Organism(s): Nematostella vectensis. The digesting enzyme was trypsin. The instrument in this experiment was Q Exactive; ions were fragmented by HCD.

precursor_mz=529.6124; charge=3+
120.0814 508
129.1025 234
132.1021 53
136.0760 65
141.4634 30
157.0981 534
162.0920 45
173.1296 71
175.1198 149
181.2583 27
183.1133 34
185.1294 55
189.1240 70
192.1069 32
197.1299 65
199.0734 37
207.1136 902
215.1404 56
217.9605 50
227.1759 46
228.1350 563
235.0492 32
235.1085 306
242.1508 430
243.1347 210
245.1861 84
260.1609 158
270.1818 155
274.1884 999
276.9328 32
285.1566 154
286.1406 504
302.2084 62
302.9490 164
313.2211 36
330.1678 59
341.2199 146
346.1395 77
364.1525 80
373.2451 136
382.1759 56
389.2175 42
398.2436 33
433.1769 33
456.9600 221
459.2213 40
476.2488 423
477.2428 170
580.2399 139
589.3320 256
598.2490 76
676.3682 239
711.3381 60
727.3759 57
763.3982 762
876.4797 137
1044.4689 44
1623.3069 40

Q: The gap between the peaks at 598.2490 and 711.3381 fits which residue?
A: Observed 113.0891, residue mass 113.0841, matched to leucine or isoleucine (L/I).

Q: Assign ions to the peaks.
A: 175.1198 [y1 +R], 274.1884 [y2 +V], 389.2175 [y3 +D], 476.2488 [y4 +S], 589.3320 [y5 +I], 676.3682 [y6 +S], 763.3982 [y7 +S], 876.4797 [y8 +I], 235.1085 [b2 +SF], 382.1759 [b3 +F], 598.2490 [b5 +SE], 711.3381 [b6 +I], 459.2213 [y4-NH3], 580.2399 [b5-H2O], 207.1136 [a2], 215.1404 [int EI-CO], 227.1759 [int II], 243.1347 [int EI], 330.1678 [int SEI], 346.1395 [int FSE-H2O], 364.1525 [int FSE], 120.0814 [imm F]

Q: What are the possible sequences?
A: SFFSEIISSISDVR (secure, 99%)

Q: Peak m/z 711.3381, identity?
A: Peak at m/z 711.3381, assigned b6: the first 6 residues (SFFSEI), charge 1+.